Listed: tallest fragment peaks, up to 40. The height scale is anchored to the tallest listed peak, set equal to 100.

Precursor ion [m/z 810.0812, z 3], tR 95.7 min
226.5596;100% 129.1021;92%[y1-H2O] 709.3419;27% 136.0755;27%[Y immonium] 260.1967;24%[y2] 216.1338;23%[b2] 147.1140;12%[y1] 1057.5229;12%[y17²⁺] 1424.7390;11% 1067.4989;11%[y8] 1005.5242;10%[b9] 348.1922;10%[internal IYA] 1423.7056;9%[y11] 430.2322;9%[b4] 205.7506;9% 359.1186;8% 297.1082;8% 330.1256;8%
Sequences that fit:
1) SKVDDIYAIVEKYDWDIDLK: 90%
Modified residues: none | Chemical formula: C112H170N24O36 | Monoisotopic mass: 2427.2210 Da | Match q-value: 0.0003 | Measured neutral mass: 2427.222 Da | Order not shown by the fragments: S1-K2, D5-I9, V10-K12, Y13-D18

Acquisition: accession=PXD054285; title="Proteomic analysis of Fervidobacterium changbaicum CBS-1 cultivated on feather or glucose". The biological material was derived from Fervidobacterium changbaicum. Comparative shotgun proteomics of the thermophilic bacterium Fervidobacterium changbaicum CBS-1 grown anaerobically on chicken feather or glucose as sole carbon source. Cellular proteome and exoproteome were analysed to find enzymes involved in feather keratin degradation. Experimental condition: strain: CBS-1; genome: CP026721. Protease: trypsin. Mass spectrometer: Orbitrap Exploris 480.